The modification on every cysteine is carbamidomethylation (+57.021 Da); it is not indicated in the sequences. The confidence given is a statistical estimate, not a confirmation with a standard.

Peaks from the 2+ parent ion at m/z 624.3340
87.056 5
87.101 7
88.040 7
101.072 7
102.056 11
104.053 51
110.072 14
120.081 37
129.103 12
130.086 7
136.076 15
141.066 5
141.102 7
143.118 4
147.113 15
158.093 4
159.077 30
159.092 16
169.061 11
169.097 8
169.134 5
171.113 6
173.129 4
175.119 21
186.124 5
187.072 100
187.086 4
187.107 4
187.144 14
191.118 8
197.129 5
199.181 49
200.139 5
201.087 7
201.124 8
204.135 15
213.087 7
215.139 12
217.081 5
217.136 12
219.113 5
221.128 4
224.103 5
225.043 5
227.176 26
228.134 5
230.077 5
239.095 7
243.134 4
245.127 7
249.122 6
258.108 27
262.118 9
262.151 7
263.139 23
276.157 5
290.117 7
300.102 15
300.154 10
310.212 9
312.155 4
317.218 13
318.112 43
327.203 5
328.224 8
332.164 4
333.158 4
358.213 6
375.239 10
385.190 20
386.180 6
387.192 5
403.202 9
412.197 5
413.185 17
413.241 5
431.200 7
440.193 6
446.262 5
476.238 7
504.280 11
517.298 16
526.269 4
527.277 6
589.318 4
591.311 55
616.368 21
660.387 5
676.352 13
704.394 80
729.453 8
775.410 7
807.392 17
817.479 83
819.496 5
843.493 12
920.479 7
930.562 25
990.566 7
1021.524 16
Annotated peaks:
* 175.119 = y1 +R
* 262.151 = y2 +S
* 375.239 = y3 +L
* 504.280 = y4 +E
* 591.311 = y5 +S
* 704.394 = y6 +L
* 817.479 = y7 +L
* 930.562 = y8 +I
* 187.072 = b2 +EG
* 318.112 = b3 +M
* 431.200 = b4 +I
* 158.093 = y1-NH3
* 245.127 = y2-NH3
* 358.213 = y3-NH3
* 169.061 = b2-H2O
* 300.102 = b3-H2O
* 413.185 = b4-H2O
* 526.269 = b5-H2O
* 102.056 = a1
* 159.077 = a2
* 290.117 = a3
* 403.202 = a4
* 173.129 = int(LS-CO)
* 201.124 = int(LS)
* 215.139 = int(EL-CO)
* 217.081 = int(SE)
* 243.134 = int(EL)
* 104.053 = imm(M)
Sequences that fit: {"EGMILLSELSR": "90%"}
PTMs: none; Formula: C53H94N14O18S; Bond coverage: 9 of 10
Probably mixed in: LLTLMSLAEEK/2 at m/z 624.35, with y1 147.113, b2 227.176, y2 276.157, b3 328.224, y4 476.238, y5 589.318, y6 676.352, y7 807.392, y8 920.479, y9 1021.524

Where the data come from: For digestion, trypsin was used. Fragment ions were generated by HCD.